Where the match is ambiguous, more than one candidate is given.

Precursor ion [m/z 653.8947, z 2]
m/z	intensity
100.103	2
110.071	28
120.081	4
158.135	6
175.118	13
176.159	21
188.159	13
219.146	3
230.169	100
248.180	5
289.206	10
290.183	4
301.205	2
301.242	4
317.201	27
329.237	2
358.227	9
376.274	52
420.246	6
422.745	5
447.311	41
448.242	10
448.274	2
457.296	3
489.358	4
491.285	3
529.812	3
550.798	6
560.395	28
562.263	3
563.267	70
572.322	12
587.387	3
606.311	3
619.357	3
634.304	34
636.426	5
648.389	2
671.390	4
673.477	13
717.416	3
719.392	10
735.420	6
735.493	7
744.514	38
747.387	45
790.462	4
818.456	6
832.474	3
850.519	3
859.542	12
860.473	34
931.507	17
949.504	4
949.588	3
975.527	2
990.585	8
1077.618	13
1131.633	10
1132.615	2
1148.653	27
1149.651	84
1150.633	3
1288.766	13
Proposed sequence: (tmt)-SMDALLAK(tmt)
Certainty: firm
Monoisotopic mass: 1305.7732 Da
Share of listed intensity explained: 61%
Bond coverage: 7 of 7
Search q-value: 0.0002
Protein: 26S proteasome regulatory subunit RPN3 (NEMVEDRAFT_v1g233482, A7SQQ7)
Organism: Nematostella vectensis
Neutral mass: 1305.775 Da
Residues the ladder does not order: none
Marked peaks:
y(1)	376.274
y(2)	447.311
y(3)	560.395
y(4)	673.477
y(5)	744.514
y(6)	859.542
y(7)	990.585
b(1)	317.201
b(2)	448.242
b(3)	563.267
b(4)	634.304
b(5)	747.387
b(6)	860.473
b(7)	931.507
a(1)	289.206
a(2)	420.246
a(4)	606.311
a(5)	719.392
a(6)	832.474
cleaved tag	230.169

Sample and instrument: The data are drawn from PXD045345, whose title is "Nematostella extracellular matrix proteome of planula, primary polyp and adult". Source organism: Nematostella vectensis. Recorded for this sample: material: decellularized mesoglea (extracellular matrix). enzyme=trypsin. Instrument: Q Exactive.